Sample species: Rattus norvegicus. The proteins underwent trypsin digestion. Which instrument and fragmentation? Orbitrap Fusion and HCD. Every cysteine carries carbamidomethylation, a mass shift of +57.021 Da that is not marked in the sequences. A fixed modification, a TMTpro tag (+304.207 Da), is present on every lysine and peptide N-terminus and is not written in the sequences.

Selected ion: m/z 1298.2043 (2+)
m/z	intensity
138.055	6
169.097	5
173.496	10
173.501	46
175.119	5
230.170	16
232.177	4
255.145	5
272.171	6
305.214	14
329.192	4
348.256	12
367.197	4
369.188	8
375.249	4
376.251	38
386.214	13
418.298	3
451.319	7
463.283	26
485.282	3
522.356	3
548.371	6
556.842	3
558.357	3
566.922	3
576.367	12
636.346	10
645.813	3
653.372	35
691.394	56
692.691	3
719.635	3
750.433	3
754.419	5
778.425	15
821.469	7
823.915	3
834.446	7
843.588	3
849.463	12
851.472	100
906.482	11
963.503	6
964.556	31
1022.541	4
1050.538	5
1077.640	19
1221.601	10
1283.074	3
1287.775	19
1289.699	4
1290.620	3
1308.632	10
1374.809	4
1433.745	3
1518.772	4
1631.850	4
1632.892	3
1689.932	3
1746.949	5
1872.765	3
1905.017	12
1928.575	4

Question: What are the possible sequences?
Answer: ASLDSAGGSGNSPILLPTPAVGGPR [0.99]

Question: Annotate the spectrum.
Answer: y9 = 851.472; b4 = 691.394; b1 = 376.251; y7 = 653.372; y10 = 964.556; b2 = 463.283; y13 = 1287.775; y11 = 1077.640; b5 = 778.425; tag ion = 305.214; y4 = 386.214; b3 = 576.367; b6 = 849.463; y21 = 1905.017; a1 = 348.256; b7 = 906.482; b12 = 1308.632; y7-NH3 = 636.346; b11 = 1221.601; y4-NH3 = 369.188; y9-NH3 = 834.446; a6 = 821.469; b8 = 963.503; a3 = 548.371; y2 = 272.171; y19 = 1746.949; y1 = 175.119; b9 = 1050.538; y8 = 754.419; y2-NH3 = 255.145; int. PA = 169.097; y3 = 329.192; b14 = 1518.772; a9 = 1022.541; y14 = 1374.809; int. PTPA = 367.197; b15 = 1631.850; precursor-NH3^2 = 1289.699; b3-H2O = 558.357; b12-H2O = 1290.620; y5 = 485.282; a5 = 750.433; y17 = 1632.892; y18 = 1689.932

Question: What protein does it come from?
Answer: Rhotekin (Rtkn, Q6V7V2), residues 218 to 242.

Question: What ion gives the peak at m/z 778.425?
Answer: Ion: b5. m/z: 778.425. Corresponds to the first 5 residues (ASLDS), charge 1+.

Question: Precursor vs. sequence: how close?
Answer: The theoretical value, m/z 1298.2067, yields a relative error of -1.9 ppm.